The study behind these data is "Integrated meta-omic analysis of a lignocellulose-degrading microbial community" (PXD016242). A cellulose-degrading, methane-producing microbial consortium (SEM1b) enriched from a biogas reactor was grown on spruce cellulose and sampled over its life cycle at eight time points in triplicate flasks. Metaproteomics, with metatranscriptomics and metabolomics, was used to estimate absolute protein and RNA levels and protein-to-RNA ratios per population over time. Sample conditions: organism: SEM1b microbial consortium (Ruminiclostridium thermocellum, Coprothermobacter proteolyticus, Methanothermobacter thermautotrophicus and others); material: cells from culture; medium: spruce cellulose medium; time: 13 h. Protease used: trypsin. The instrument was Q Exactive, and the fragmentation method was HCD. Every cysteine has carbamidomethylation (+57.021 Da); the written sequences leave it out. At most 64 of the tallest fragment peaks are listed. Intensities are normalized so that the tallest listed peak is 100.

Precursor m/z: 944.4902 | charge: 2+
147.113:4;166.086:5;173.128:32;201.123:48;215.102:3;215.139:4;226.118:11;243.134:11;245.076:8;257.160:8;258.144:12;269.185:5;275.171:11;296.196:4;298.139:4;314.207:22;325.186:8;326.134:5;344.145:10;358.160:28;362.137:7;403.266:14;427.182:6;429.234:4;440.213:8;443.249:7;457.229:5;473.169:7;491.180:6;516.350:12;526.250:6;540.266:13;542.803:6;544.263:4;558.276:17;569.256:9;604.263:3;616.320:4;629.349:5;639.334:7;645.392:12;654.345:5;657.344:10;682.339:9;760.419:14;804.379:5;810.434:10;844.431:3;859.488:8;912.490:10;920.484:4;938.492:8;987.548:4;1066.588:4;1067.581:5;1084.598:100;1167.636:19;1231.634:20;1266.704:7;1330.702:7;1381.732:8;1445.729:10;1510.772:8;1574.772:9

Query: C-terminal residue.
Residue: lysine (K).

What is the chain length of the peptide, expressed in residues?
The peptide is 16 residues long.

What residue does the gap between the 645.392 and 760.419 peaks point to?
The observed gap, 115.027, agrees with the residue mass of aspartate (D), 115.027.

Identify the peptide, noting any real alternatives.
SLIEDVM[Oxidation]PQVDELKQK [0.99]

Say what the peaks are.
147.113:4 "y1";166.086:5 "?";173.128:32 "a2";201.123:48 "b2";215.102:3 "int DV";215.139:4 "int IE-CO";226.118:11 "int PQ";243.134:11 "int IE";245.076:8 "int ED";257.160:8 "y2-H2O";258.144:12 "y2-NH3";269.185:5 "?";275.171:11 "y2";296.196:4 "b3-H2O";298.139:4 "?";314.207:22 "b3";325.186:8 "int PQV";326.134:5 "int EDV-H2O";344.145:10 "int EDV";358.160:28 "int IED";362.137:7 "int DVM[Oxidation]";403.266:14 "y3";427.182:6 "?";429.234:4 "?";440.213:8 "int PQVD";443.249:7 "b4";457.229:5 "int IEDV";473.169:7 "?";491.180:6 "int EDVM[Oxidation]";516.350:12 "y4";526.250:6 "?";540.266:13 "b5-H2O";542.803:6 "y9²⁺";544.263:4 "?";558.276:17 "b5";569.256:9 "int PQVDE";604.263:3 "?";616.320:4 "y10²⁺";629.349:5 "a6";639.334:7 "b6-H2O";645.392:12 "y5";654.345:5 "?";657.344:10 "b6";682.339:9 "int PQVDEL";760.419:14 "y6";804.379:5 "b7";810.434:10 "?";844.431:3 "y14²⁺";859.488:8 "y7";912.490:10 "prec-CH4SO²⁺";920.484:4 "?";938.492:8 "?";987.548:4 "y8";1066.588:4 "y9-H2O";1067.581:5 "y9-NH3";1084.598:100 "y9";1167.636:19 "y10-CH4SO";1231.634:20 "y10";1266.704:7 "y11-CH4SO";1330.702:7 "y11";1381.732:8 "y12-CH4SO";1445.729:10 "y12";1510.772:8 "y13-CH4SO";1574.772:9 "y13"

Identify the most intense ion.
The identity of the m/z 1084.598 peak is y9: the last 9 residues (PQVDELKQK), charge 1+.